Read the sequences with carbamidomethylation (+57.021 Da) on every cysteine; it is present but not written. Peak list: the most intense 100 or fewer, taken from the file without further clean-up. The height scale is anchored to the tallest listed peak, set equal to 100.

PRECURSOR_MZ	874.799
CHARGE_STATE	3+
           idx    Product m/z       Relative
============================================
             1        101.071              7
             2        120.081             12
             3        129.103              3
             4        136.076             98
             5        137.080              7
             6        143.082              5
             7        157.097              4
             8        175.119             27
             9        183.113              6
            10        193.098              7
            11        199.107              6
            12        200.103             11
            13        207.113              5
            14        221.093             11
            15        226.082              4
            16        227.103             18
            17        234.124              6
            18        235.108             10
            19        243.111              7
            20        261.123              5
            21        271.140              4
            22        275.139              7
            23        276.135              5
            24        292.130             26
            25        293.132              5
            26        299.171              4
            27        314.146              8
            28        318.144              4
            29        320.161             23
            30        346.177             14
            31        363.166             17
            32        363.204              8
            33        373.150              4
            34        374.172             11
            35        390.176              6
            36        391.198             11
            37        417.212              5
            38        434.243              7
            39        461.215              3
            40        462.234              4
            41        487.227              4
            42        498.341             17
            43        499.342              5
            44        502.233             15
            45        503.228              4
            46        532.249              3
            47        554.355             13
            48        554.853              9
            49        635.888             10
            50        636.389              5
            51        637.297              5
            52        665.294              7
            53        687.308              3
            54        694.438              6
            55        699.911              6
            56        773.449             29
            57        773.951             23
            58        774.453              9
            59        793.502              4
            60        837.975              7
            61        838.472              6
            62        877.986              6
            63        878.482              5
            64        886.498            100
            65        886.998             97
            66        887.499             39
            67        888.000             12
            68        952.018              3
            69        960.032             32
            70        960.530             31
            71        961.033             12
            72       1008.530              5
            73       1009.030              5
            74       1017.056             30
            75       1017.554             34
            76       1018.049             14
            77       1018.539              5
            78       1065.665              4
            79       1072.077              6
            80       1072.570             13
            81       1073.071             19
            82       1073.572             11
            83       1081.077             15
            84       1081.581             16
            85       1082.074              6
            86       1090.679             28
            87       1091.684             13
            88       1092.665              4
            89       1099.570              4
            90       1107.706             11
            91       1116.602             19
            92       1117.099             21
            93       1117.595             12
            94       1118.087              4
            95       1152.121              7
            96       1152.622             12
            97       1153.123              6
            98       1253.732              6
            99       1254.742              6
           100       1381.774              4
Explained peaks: 101.071 -> immonium Q, 120.081 -> immonium F, 129.103 -> a2, 136.076 -> immonium Y, 137.080 -> immonium Y iso1, 143.082 -> int AA, 157.097 -> b2, 175.119 -> y1, 193.098 -> int GY-CO, 199.107 -> int PE-CO, 200.103 -> int AQ, 207.113 -> int YA-CO, 221.093 -> int GY, 227.103 -> int PE, 235.108 -> int YA, 243.111 -> int QN, 261.123 -> int YP, 271.140 -> int AAQ, 276.135 -> int FQ, 292.130 -> int QY, 293.132 -> int QY iso1, 314.146 -> int AQN, 320.161 -> b3, 363.166 -> int GYAA, 363.204 -> a4, 374.172 -> int FPE, 390.176 -> int QNF, 391.198 -> b4, 434.243 -> a5, 461.215 -> int AQNF, 462.234 -> b5, 487.227 -> int QNFP, 498.341 -> y4, 499.342 -> y4 iso1, 502.233 -> int PEFQ, 554.355 -> y10²⁺, 554.853 -> y10²⁺ iso1, 635.888 -> y11²⁺, 636.389 -> y11²⁺ iso1, 665.294 -> int PEFQY, 687.308 -> b7-NH3, 694.438 -> y6-NH3, 699.911 -> y12²⁺, 773.449 -> y13²⁺, 773.951 -> y13²⁺ iso1, 774.453 -> y13²⁺ iso2, 793.502 -> y7-NH3, 837.975 -> y14²⁺, 838.472 -> y14²⁺ iso1, 877.986 -> y15-NH3²⁺, 878.482 -> y15-NH3²⁺ iso1, 886.498 -> y15²⁺, 886.998 -> y15²⁺ iso1, 887.499 -> y15²⁺ iso2, 888.000 -> y15²⁺ iso3, 960.032 -> y16²⁺, 960.530 -> y16²⁺ iso1, 961.033 -> y16²⁺ iso2, 1017.056 -> y17²⁺, 1017.554 -> y17²⁺ iso1, 1018.049 -> y17²⁺ iso2, 1072.077 -> y18-H2O²⁺, 1072.570 -> y18-NH3²⁺, 1073.071 -> y18-NH3²⁺ iso1, 1073.572 -> y18-NH3²⁺ iso2, 1081.077 -> y18²⁺, 1081.581 -> y18²⁺ iso1, 1082.074 -> y18²⁺ iso2, 1090.679 -> y10-NH3, 1091.684 -> y10-NH3 iso1, 1107.706 -> y10, 1116.602 -> y19²⁺, 1117.099 -> y19²⁺ iso1, 1117.595 -> y19²⁺ iso2, 1118.087 -> y19²⁺ iso3, 1152.121 -> y20²⁺, 1152.622 -> y20²⁺ iso1, 1153.123 -> y20²⁺ iso2, 1253.732 -> y11-NH3, 1254.742 -> y11-NH3 iso1
Sequence: VGYAAQNFPEFQYPSIVGRPILR
Confidence in the match: 99%
Competing matches: none
Molecular formula: C123H184N32O32 | Calculated monoisotopic mass: 2621.3754 Da | Share of listed intensity explained: 92% | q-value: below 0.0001 | Protein match: Actin-6 (arp2, Q1K5W6) | Position in protein: 19-41 | Order taken from the database: V1-G2, P14-R19, P20-L22

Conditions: Species of origin: Neurospora crassa. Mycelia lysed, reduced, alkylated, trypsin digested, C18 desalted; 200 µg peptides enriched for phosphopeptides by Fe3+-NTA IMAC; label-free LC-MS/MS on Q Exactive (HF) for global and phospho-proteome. Conditions of this sample: strain: FGSC 2489; genotype: wild type; medium: Vogel's salts, pre-grown on 2% sucrose; treatment: D-galacturonic acid + L-rhamnose; dose: 1 mM each; time: 2 minute. The digesting enzyme was trypsin.